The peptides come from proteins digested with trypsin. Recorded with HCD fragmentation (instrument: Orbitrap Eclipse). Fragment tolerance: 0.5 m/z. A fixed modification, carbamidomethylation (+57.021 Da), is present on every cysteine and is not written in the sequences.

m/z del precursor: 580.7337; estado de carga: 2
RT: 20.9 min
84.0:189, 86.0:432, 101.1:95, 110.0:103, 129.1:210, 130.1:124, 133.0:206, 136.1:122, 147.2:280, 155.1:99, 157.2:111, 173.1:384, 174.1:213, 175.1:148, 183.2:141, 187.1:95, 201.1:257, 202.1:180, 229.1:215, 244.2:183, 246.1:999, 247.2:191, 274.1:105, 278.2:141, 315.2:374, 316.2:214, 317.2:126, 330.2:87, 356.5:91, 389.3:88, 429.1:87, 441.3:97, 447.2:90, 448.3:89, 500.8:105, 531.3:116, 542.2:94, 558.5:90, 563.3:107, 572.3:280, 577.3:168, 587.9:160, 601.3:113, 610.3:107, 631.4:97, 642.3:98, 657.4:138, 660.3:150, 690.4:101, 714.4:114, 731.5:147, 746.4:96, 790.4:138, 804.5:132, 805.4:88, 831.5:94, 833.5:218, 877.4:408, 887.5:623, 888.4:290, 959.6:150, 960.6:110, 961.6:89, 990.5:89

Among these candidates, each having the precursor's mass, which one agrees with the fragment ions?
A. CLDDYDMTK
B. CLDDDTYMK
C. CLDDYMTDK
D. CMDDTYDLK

Option B: CLDDDTYMK. The b and y ions that match come to 7 for A, 9 for B, 7 for C and 2 for D.

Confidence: 99%
Ion assignments:
147.2: y1
278.2: y2
441.3: y3
542.2: y4
657.4: y5
887.5: y7
500.8: y8++
274.1: b2
389.3: b3
129.1: y1-H2O
601.3: b5-H2O
133.0: a1
246.1: a2
86.0: immonium L/I
136.1: immonium Y
888.4: y7 iso1